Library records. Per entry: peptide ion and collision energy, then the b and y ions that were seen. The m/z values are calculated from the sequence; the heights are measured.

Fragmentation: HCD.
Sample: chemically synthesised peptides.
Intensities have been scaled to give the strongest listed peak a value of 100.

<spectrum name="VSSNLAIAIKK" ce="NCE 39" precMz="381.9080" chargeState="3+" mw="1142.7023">
<mz>147.113 187.108 230.168 275.208 388.183 388.292 459.329 501.267 572.304 572.413 643.450 756.534 870.577</mz>
<intensity>36 24 2 100 16 29 58 11 2 33 35 9 4</intensity>
<ann>"y1" "b2" "y4^2+" "y2" "b4" "y3" "y4" "b5" "b6" "y5" "y6" "y7" "y8"</ann>
</spectrum>

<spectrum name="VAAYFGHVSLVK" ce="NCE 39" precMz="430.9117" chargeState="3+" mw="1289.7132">
<mz>147.113 171.113 242.150 246.181 341.716 370.227 443.761 446.297 525.293 545.366 682.425 739.446 886.515 1049.578</mz>
<intensity>100 67 11 25 18 11 12 34 8 24 15 30 30 8</intensity>
<ann>"y1" "b2" "b3" "y2" "y6^2+" "y7^2+" "y8^2+" "y4" "y9^2+" "y5" "y6" "y7" "y8" "y9"</ann>
</spectrum>

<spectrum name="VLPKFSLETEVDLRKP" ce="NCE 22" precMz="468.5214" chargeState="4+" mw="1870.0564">
<mz>116.071 213.160 257.179 314.692 364.227 428.748 479.272 513.351 521.291 543.793 553.642 591.337 600.335 628.378 643.851 672.408 717.385 727.446 781.433</mz>
<intensity>1 10 2 1 1 1 3 1 2 2 100 5 1 1 2 1 8 1 1</intensity>
<ann>"y1" "b2" "y4^2+" "y5^2+" "y6^2+" "y7^2+" "y8^2+" "y4" "y13^3+" "y9^2+" "y14^3+" "y15^3+" "y10^2+" "y5" "y11^2+" "b6" "y12^2+" "y6" "y13^2+"</ann>
</spectrum>

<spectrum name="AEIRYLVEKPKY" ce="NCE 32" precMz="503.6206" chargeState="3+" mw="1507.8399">
<mz>182.081 201.087 310.176 317.171 373.713 382.221 407.229 470.272 535.324 598.345 600.343 633.336 654.887 664.366 719.409 746.420 763.435 845.488 876.519 974.531 1102.625</mz>
<intensity>35 19 13 5 7 6 78 20 20 11 5 42 100 49 54 66 23 16 4 13 16</intensity>
<ann>"y1" "b2" "y2" "b5^2+" "b6^2+" "y6^2+" "y3" "b4" "y4" "y9^2+" "b10^2+" "b5" "y10^2+" "y5" "y11^2+" "b6" "y6" "b7" "y7" "b8" "b9"</ann>
</spectrum>

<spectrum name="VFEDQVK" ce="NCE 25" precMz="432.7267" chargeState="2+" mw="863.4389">
<mz>147.113 246.181 247.144 374.240 376.187 383.193 489.267 491.214 618.309 765.378</mz>
<intensity>3 3 18 4 1 11 13 1 100 83</intensity>
<ann>"y1" "y2" "b2" "y3" "b3" "y6^2+" "y4" "b4" "y5" "y6"</ann>
</spectrum>

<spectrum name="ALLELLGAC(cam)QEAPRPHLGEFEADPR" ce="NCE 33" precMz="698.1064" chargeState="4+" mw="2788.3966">
<mz>175.119 185.128 272.172 298.213 427.255 458.236 540.339 587.278 653.423 712.357 713.001 734.347 760.884 796.402 860.924 920.411 924.953 1004.968 1068.998</mz>
<intensity>4 13 100 6 7 1 4 1 1 1 1 1 1 2 2 1 2 1 1</intensity>
<ann>"y1" "b2" "y2" "b3" "b4" "y4" "b5" "y5" "b6" "y12^2+" "y19^3+" "y6" "y13^2+" "y14^2+" "y15^2+" "y8" "y16^2+" "y17^2+" "y19^2+"</ann>
</spectrum>

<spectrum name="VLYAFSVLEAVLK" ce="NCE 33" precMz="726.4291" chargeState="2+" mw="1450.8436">
<mz>147.113 213.160 260.197 359.265 376.223 386.252 430.302 447.260 503.303 559.345 594.329 620.353 672.429 681.361 771.497 780.429 858.529 1005.598 1076.635 1093.593 1239.698 1352.782</mz>
<intensity>12 100 21 13 35 1 24 12 2 19 1 1 30 2 19 1 45 46 36 1 37 3</intensity>
<ann>"y1" "b2" "y2" "y3" "b3" "y7^2+" "y4" "b4" "y9^2+" "y5" "b5" "y11^2+" "y6" "b6" "y7" "b7" "y8" "y9" "y10" "b10" "y11" "y12"</ann>
</spectrum>

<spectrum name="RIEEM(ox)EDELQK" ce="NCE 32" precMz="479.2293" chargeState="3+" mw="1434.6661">
<mz>147.113 270.192 275.171 338.160 388.255 399.235 402.681 454.705 517.298 528.278 632.325 675.313 761.368 804.356 908.403 919.383 1048.425</mz>
<intensity>36 27 17 2 18 56 1 2 23 100 39 23 34 5 2 5 9</intensity>
<ann>"y1" "b2" "y2" "b5^2+" "y3" "b3" "b6^2+" "y7^2+" "y4" "b4" "y5" "b5" "y6" "b6" "y7" "b7" "b8"</ann>
</spectrum>

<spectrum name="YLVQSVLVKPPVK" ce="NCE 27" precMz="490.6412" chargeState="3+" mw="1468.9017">
<mz>147.113 246.181 277.155 284.694 334.229 343.234 376.223 390.771 440.287 483.821 504.282 547.850 564.345 568.382 591.314 597.384 653.926 667.450 690.382 780.534 803.466 879.603 966.635 1094.693</mz>
<intensity>7 1 44 1 1 2 3 5 34 15 1 30 1 19 2 100 24 22 1 32 1 8 33 2</intensity>
<ann>"y1" "y2" "b2" "y5^2+" "y6^2+" "y3" "b3" "y7^2+" "y4" "y9^2+" "b4" "y10^2+" "b10^2+" "y5" "b5" "y11^2+" "y12^2+" "y6" "b6" "y7" "b7" "y8" "y9" "y10"</ann>
</spectrum>

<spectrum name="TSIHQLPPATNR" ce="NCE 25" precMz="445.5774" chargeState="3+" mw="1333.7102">
<mz>175.119 189.087 279.653 284.148 328.180 340.690 389.216 390.210 437.743 439.230 461.247 517.281 558.299 567.289 573.823 617.339 655.352 680.373 768.436 896.495</mz>
<intensity>1 4 12 4 73 8 17 7 1 4 16 2 100 20 3 3 32 49 1 1</intensity>
<ann>"y1" "b2" "y5^2+" "b5^2+" "y6^2+" "b6^2+" "b7^2+" "y3" "b8^2+" "b4" "y4" "y9^2+" "y5" "b5" "y10^2+" "y11^2+" "y6" "b6" "y7" "y8"</ann>
</spectrum>